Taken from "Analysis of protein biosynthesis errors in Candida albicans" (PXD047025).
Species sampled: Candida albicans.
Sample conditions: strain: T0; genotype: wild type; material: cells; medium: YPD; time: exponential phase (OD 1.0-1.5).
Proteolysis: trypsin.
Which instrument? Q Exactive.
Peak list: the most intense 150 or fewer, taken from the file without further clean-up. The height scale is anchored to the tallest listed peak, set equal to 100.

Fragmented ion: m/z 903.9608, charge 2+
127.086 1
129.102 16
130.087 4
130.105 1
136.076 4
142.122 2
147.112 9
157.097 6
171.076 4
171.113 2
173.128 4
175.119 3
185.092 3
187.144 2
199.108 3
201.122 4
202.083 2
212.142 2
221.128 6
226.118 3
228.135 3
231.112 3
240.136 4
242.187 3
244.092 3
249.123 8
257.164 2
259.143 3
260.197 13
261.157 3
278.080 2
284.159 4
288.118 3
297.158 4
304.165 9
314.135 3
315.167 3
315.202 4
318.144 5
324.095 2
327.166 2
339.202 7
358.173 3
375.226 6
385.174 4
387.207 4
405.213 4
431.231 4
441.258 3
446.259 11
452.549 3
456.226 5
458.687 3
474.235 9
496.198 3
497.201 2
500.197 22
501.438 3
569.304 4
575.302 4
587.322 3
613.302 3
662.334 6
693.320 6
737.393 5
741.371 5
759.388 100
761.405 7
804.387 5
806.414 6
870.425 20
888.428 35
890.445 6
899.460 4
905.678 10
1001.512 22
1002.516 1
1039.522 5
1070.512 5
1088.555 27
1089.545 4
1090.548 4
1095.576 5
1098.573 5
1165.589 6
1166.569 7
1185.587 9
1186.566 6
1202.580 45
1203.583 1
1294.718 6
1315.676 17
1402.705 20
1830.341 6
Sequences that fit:
  GVFTSINSIEPSEADLK	99%
PTMs: none | Monoisotopic mass: 1805.9047 Da | Precursor mass error: +1.3 ppm | Intensity explained: 69% | Cleavages seen: 15 of 16 | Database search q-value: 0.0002 | Source protein: Ribosylnicotinamide kinase (CAALFM_CR04230WA, A0A1D8PSP6) | Position in protein: 84-100 | Observed mass: 1805.907 Da | Residues whose order the peaks leave open: G1-V2
Identified fragments:
129.10 → a2
130.09 → y1-NH3
130.11 → a2 iso1
147.11 → y1
157.10 → b2
173.13 → internal SI-CO
185.09 → internal PS
201.12 → internal SI
202.08 → internal NS
221.13 → internal FT-CO
228.14 → internal IN
231.11 → internal FT-H2O
242.19 → y2-H2O
249.12 → internal FT
260.20 → y2
288.12 → internal SEA
297.16 → internal SIN-H2O
304.17 → b3
314.14 → internal EPS
315.17 → internal SIN
375.23 → y3
385.17 → internal PSEA
387.21 → b4-H2O
405.21 → b4
446.26 → y4
474.24 → b5-H2O
500.20 → internal PSEAD
575.30 → y5
587.32 → b6-H2O
662.33 → y6
741.37 → y7-H2O
759.39 → y7
806.41 → b8
870.43 → y8-H2O
888.43 → y8
1001.51 → y9
1002.52 → y9 iso1
1088.56 → y10
1202.58 → y11
1203.58 → y11 iso1
1315.68 → y12
1402.71 → y13